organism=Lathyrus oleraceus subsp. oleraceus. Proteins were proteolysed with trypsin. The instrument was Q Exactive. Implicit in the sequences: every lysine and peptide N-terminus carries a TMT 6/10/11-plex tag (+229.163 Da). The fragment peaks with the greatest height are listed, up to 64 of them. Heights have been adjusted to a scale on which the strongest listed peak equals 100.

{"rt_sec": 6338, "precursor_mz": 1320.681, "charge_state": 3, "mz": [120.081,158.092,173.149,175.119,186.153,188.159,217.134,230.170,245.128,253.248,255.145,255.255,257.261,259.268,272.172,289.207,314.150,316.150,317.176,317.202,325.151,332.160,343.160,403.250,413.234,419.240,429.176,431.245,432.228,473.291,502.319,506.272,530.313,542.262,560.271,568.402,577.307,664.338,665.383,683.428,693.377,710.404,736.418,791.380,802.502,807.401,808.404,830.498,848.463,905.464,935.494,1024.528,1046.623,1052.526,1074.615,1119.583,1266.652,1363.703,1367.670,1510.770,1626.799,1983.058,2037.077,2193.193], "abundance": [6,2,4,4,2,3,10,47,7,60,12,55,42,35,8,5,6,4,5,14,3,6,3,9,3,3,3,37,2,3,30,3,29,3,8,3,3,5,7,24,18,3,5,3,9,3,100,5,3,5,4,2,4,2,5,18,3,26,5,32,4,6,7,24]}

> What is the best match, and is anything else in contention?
{"SNVYDPFSLDVWDPLKDFPFPSSALSASFPR": "confident"}

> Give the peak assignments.
808.404 is b5, 230.170 is tag ion, 431.245 is b2, 1510.770 is y14, 502.319 is a3, 530.313 is b3, 1363.703 is y13, 2193.193 is y18, 683.428 is int DPLK, 1119.583 is y11, 693.377 is b4, 317.202 is b1, 255.145 is y2-NH3, 403.250 is a2, 560.271 is int PFSLD, 272.172 is y2, 665.383 is a4, 245.128 is y4-NH3^2, 314.150 is int PFS-H2O, 332.160 is int PFS, 120.081 is imm. F, 1983.058 is y16, 289.207 is a1, 830.498 is int PLKDF, 664.338 is y6, 1367.670 is b10, 905.464 is b6, 316.150 is int SLD, 175.119 is y1, 935.494 is y9, 568.402 is int PLK, 473.291 is int KD, 1266.652 is y12, 419.240 is y3, 577.307 is y5, 848.463 is y8, 343.160 is int PSSA, 791.380 is b5-NH3, 506.272 is y4, 413.234 is b2-H2O, 158.092 is y1-NH3, 1024.528 is a7, 1052.526 is b7

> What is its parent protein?
Heat shock protein (KIW84_072960, Q8H1A6, Pisum sativum), residues 13 to 43.